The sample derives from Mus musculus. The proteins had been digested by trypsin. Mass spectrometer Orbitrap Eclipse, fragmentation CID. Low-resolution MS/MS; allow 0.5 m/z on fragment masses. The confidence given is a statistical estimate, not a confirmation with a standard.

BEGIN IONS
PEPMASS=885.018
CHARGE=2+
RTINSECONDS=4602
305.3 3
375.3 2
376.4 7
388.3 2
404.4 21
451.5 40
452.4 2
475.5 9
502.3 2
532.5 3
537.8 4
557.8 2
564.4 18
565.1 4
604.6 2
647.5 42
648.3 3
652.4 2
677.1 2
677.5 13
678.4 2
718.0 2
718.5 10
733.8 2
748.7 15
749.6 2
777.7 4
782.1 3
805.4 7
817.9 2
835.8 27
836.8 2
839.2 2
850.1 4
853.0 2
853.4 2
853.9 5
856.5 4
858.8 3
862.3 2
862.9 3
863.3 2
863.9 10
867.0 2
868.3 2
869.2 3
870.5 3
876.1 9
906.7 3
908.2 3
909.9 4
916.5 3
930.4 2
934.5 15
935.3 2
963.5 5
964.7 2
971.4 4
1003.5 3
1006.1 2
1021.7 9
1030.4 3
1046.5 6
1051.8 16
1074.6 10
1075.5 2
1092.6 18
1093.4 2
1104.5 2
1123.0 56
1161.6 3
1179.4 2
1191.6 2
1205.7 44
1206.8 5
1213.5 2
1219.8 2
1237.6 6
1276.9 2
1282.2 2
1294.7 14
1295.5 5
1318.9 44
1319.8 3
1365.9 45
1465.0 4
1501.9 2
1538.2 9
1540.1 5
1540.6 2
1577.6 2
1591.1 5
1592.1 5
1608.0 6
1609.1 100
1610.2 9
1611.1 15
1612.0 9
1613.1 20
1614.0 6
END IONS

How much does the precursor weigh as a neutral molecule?
Computed: 1768.021 Da. Method: (m/z − 1.00728) × 2.

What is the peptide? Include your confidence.
[+304.2071]-VAGDASESALLK[+304.2071] (confidence 0.99)

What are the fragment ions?
  376.4 a1
  404.4 b1
  451.5 y1
  452.4 y1 isotope
  475.5 b2
  532.5 b3
  564.4 y2
  647.5 b4
  677.5 y3
  678.4 y3 isotope
  718.5 b5
  748.7 y4
  749.6 y4 isotope
  835.8 y5
  836.8 y5 isotope
  876.1 precursor-H2O^2+
  916.5 b7-H2O
  934.5 b7
  1003.5 b8-H2O
  1021.7 b8
  1051.8 y7
  1074.6 b9-H2O
  1075.5 b9-H2O isotope
  1092.6 b9
  1123.0 y8
  1205.7 b10
  1206.8 b10 isotope
  1219.8 y9-H2O
  1276.9 y10-H2O
  1294.7 y10
  1318.9 b11
  1319.8 b11 isotope
  1365.9 y11